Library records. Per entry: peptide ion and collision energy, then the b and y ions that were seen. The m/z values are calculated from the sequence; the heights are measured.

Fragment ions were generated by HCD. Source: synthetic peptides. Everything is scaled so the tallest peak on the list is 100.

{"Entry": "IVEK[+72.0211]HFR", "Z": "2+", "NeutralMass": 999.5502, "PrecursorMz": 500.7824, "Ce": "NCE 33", "peak_mz": [175.119,213.160,322.187,330.185,342.202,394.706,444.240,459.246,542.318,659.362,679.377,788.405,826.446,887.473], "ab": [16,14,13,7,2,9,23,20,1,30,1,100,1,42], "label": ["y(1)+","b(2)+","y(2)+","y(4)++","b(3)+","y(5)++","y(6)++","y(3)+","b(4)+","y(4)+","b(5)+","y(5)+","b(6)+","y(6)+"]}

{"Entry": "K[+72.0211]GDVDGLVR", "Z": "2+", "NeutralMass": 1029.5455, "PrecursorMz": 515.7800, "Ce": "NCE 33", "peak_mz": [175.119,258.145,274.187,373.172,387.271,444.293,559.320,587.267,658.388,757.373,773.415,830.437], "ab": [76,17,6,46,2,49,37,4,37,5,46,100], "label": ["y(1)+","b(2)+","y(2)+","b(3)+","y(3)+","y(4)+","y(5)+","b(5)+","y(6)+","b(7)+","y(7)+","y(8)+"]}

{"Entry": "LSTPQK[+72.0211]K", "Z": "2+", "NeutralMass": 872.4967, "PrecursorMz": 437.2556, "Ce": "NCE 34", "peak_mz": [147.113,201.123,286.674,337.198,347.229,475.287,527.282,572.340,673.388,760.420], "ab": [11,15,46,9,54,14,6,100,27,26], "label": ["y(1)+","b(2)+","y(4)++","y(5)++","y(2)+","y(3)+","b(5)+","y(4)+","y(5)+","y(6)+"]}

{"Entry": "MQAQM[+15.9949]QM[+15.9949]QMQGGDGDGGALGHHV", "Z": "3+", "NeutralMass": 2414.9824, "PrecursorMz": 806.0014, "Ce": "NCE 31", "peak_mz": [255.145,260.106,317.177,331.143,345.688,392.204,449.226,459.202,460.223,546.247,562.310,574.758,606.237,633.347,690.368,734.296,747.390,768.336,881.331,919.438,1009.390,1034.465,1043.430,1091.486,1148.508,1276.567,1407.607], "ab": [44,50,4,26,24,21,71,9,36,100,32,13,8,31,9,44,32,11,16,49,14,12,19,9,79,26,7], "label": ["y(2)+","b(2)+","y(6)++","b(3)+","y(7)++","y(3)+","y(4)+","b(4)+","y(10)++","y(12)++","y(5)+","y(13)++","b(5)+","y(6)+","y(7)+","b(6)+","y(8)+","y(16)++","b(7)+","y(10)+","b(8)+","y(11)+","y(20)++","y(12)+","y(13)+","y(14)+","y(15)+"]}

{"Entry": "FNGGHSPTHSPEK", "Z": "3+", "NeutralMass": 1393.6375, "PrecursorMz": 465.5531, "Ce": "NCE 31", "peak_mz": [147.113,257.114,262.119,276.155,299.153,319.140,349.677,373.208,398.203,441.719,460.240,468.210,510.249,511.726,513.220,538.760,560.252,567.270,597.299,600.253,624.292,697.305,698.347,795.400,798.353,882.432,935.412,1019.490,1022.444,1076.512], "ab": [54,4,33,8,7,2,1,59,5,9,73,8,22,8,8,8,4,100,16,4,74,1,4,50,4,41,1,3,1,1], "label": ["y(1)+","b(5)++","b(2)+","y(2)+","y(5)++","b(3)+","y(6)++","y(3)+","y(7)++","y(8)++","y(4)+","b(9)++","y(9)++","b(10)++","b(5)+","y(10)++","b(11)++","y(11)++","y(5)+","b(6)+","y(12)++","b(7)+","y(6)+","y(7)+","b(8)+","y(8)+","b(9)+","y(9)+","b(10)+","y(10)+"]}

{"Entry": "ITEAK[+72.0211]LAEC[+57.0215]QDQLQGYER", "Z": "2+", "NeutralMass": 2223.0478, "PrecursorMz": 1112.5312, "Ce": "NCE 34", "peak_mz": [175.119,215.139,304.162,467.225,524.246,893.448], "ab": [100,21,27,24,35,24], "label": ["y(1)+","b(2)+","y(2)+","y(3)+","y(4)+","y(7)+"]}

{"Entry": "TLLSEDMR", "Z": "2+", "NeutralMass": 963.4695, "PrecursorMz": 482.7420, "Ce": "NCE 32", "peak_mz": [175.119,215.139,306.159,328.223,375.676,421.186,544.298,550.229,637.261,659.325,750.345,863.429], "ab": [22,68,44,1,1,7,1,6,60,1,100,2], "label": ["y(1)+","b(2)+","y(2)+","b(3)+","y(6)++","y(3)+","b(5)+","y(4)+","y(5)+","b(6)+","y(6)+","y(7)+"]}

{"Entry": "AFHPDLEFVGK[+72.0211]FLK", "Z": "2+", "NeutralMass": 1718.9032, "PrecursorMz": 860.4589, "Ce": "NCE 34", "peak_mz": [147.113,260.197,356.172,407.265,607.381,664.403,682.877,763.471,810.378,910.540,957.446,1056.515,1364.746], "ab": [86,41,100,21,12,30,11,13,9,14,12,15,61], "label": ["y(1)+","y(2)+","b(3)+","y(3)+","y(4)+","y(5)+","y(11)++","y(6)+","b(7)+","y(7)+","b(8)+","b(9)+","y(11)+"]}

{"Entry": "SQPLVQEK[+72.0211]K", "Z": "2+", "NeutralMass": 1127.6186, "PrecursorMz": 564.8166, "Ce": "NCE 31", "peak_mz": [147.113,216.098,313.151,347.229,352.203,426.235,457.271,476.271,491.764,525.303,604.330,703.398,782.404,816.483,913.535], "ab": [17,71,4,12,2,2,80,10,1,1,20,39,1,15,100], "label": ["y(1)+","b(2)+","b(3)+","y(2)+","y(5)++","b(4)+","y(7)++","y(3)+","b(8)++","b(5)+","y(4)+","y(5)+","b(7)+","y(6)+","y(7)+"]}

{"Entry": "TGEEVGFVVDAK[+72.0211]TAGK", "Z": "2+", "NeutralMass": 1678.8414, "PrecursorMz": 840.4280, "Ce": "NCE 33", "peak_mz": [147.113,159.076,204.134,288.119,417.162,647.372,762.399,861.468,960.536,1164.626,1263.694], "ab": [38,17,10,17,19,12,100,19,15,31,12], "label": ["y(1)+","b(2)+","y(2)+","b(3)+","b(4)+","y(6)+","y(7)+","y(8)+","y(9)+","y(11)+","y(12)+"]}